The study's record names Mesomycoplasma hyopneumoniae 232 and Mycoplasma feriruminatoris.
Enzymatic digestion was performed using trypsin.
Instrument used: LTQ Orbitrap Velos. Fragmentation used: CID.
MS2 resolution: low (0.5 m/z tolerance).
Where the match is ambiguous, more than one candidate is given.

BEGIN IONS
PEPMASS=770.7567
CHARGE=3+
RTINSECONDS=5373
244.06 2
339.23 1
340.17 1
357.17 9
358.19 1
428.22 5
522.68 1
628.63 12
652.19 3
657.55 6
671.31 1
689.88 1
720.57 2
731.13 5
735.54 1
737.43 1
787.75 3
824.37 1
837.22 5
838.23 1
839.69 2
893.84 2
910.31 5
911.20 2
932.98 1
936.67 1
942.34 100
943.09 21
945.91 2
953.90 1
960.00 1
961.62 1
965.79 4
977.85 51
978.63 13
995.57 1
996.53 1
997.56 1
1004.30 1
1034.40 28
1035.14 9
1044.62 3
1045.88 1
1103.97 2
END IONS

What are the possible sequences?
NEIAPIVLM[Oxidation]PGDPLRAEFIAK, near certain

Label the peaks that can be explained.
244.06: b2; 357.17: b3; 358.19: b3 13C; 428.22: b4; 628.63: y17^3+; 652.19: y18^3+; 657.55: y12^2+; 731.13: y13^2+; 787.75: y14^2+; 837.22: y15^2+; 942.34: y17^2+; 977.85: y18^2+; 1034.40: y19^2+; 1044.62: y9

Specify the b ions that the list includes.
b2, b3 and b4.

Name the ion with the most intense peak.
What appears at m/z 942.34 is y17^2+, namely the last 17 residues (PIVLMPGDPLRAEFIAK), charge 2+.